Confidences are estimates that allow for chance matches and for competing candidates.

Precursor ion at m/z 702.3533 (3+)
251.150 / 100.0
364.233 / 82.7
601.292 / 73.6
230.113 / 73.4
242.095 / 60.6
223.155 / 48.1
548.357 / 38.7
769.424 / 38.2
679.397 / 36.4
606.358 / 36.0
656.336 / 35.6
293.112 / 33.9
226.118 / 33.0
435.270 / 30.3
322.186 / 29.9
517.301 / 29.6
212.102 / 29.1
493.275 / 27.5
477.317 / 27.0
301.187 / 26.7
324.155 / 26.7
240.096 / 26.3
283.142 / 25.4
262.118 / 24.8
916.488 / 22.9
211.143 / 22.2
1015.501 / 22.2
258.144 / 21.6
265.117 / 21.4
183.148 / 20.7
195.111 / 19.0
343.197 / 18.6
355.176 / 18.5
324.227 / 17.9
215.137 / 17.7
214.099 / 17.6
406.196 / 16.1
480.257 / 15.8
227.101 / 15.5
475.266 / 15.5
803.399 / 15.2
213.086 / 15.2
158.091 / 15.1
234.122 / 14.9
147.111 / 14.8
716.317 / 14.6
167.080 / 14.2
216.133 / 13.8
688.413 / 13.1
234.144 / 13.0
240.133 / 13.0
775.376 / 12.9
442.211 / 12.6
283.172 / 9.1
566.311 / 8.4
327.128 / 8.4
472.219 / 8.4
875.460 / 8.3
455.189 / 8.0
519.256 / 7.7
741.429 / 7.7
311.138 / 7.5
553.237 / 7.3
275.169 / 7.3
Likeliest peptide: FNKEQQNAFYEILHLPN
Confidence in the match: 0.90
Chemical formula: C97H141N25O28 | Precursor error: +0.1 ppm | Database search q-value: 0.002 | Protein match: Immunoglobulin G-binding protein A (spa, P38507) | Protein's organism: Staphylococcus aureus | Precursor neutral mass: 2104.038 Da | Specificity: one end was not made by the enzyme
Peak assignments: y2 at 230.113; y3 at 343.197; y4 at 480.257; b2 at 262.118; b4 at 519.256; b5++ at 324.155; b6 at 775.376; y2-H2O at 212.102; y2-NH3 at 213.086; b8-NH3++ at 472.219; a2 at 234.122

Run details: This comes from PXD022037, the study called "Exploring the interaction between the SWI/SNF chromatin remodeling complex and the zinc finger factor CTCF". This sample is of Homo sapiens origin. Affinity purification mass spectrometry of CTCF immunoprecipitates from a Wilms tumour cell line overexpressing CTCF, to map co-associated SWI/SNF chromatin remodeling complex subunits. Lysates were treated with or without Benzonase to remove DNA/RNA-mediated associations, and an IgG immunoprecipitation served as negative control. Experimental condition: strain: WiT49; material: cell lysate immunoprecipitate; genotype: CTCF overexpression; treatment: anti-CTCF immunoprecipitation; lysate pretreatment: none. Proteins were cut into peptides with trypsin. Measured on Q Exactive HF (HCD).